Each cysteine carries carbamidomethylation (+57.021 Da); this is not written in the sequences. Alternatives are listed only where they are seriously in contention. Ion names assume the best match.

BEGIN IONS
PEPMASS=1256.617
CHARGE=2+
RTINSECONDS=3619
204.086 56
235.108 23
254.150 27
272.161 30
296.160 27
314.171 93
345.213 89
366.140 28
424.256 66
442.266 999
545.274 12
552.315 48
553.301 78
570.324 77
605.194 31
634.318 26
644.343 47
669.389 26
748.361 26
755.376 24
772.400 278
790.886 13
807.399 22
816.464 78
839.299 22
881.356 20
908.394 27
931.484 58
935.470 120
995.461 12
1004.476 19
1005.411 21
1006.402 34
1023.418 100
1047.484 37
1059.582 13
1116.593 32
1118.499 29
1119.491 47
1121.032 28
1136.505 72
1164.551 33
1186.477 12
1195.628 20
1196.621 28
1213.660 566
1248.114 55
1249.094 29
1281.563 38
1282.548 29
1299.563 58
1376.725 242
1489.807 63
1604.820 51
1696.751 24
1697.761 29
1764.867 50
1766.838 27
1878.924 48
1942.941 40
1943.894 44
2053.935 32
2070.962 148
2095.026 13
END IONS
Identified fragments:
SF internal 235.11
b3-H2O 254.15
b3 272.16
PPT internal 296.16
y3 345.21
y4-H2O 424.26
y4 442.27
PGKDF internal 545.27
y5-H2O 552.32
y5-NH3 553.30
y5 570.32
b6 634.32
PGKDFV internal 644.34
y6 669.39
b7 748.36
y7 816.46
b8 908.39
y8 931.48
y17-NH3++ 995.46
b9-H2O 1005.41
b9-NH3 1006.40
b9 1023.42
y9 1059.58
y10 1116.59
b10-H2O 1118.50
b10-NH3 1119.49
y19++ 1121.03
b10 1136.51
y20++ 1164.55
y11-H2O 1195.63
y11-NH3 1196.62
y11 1213.66
precursor-NH3++ 1248.11
b11-H2O 1281.56
b11-NH3 1282.55
b11 1299.56
y12 1376.73
y13 1489.81
y14 1604.82
b15 1696.75
b15 13C 1697.76
y15 1764.87
y16 1878.92
b18-NH3 2053.94
b18 2070.96
ID: IASFSQNCDIYPGKDFVQPPTK (0.99)
Modifications: only the fixed ones
Formula: C113H170N28O35S
Calculated mass: 2511.2104 Da
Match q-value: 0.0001
Source protein: Kininogen-1 (KNG1, P01042)
Position in protein: 241-262
Residues the ladder does not order: I1-A2, F4-Q6, P20-K22

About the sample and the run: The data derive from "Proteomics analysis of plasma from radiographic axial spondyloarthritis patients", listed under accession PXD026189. This one is from Homo sapiens. Conditions of this sample: material: depleted plasma; treatment: adalimumab; clinical group: axial spondyloarthritis, non-responder. Digestion of the proteins employed trypsin. The mass spectrometer used for acquisition was Q Exactive HF.